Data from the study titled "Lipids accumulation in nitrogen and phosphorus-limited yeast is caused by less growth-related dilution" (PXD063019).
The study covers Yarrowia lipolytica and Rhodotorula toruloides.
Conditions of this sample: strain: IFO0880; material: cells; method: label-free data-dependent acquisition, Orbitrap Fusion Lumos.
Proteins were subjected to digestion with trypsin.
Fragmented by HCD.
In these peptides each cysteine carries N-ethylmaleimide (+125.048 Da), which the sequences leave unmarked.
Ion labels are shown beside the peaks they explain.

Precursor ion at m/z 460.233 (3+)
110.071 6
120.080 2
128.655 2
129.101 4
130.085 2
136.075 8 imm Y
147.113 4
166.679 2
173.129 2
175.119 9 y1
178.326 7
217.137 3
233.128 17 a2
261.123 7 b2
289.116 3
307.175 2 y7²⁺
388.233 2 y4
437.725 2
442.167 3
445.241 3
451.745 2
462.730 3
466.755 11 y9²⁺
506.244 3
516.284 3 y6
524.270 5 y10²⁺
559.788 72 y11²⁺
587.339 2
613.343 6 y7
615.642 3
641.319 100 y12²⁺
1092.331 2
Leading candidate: PYADRYPGAAAAR, very high, 99%
PTMs: none
Theoretical neutral mass: 1377.6789 Da
Backbone bonds with an ion: 8 of 12
Neutral mass: 1377.677 Da
Termini: one end was not made by the enzyme
Order not fixed by the main ion series: R5-Y6, G8-A9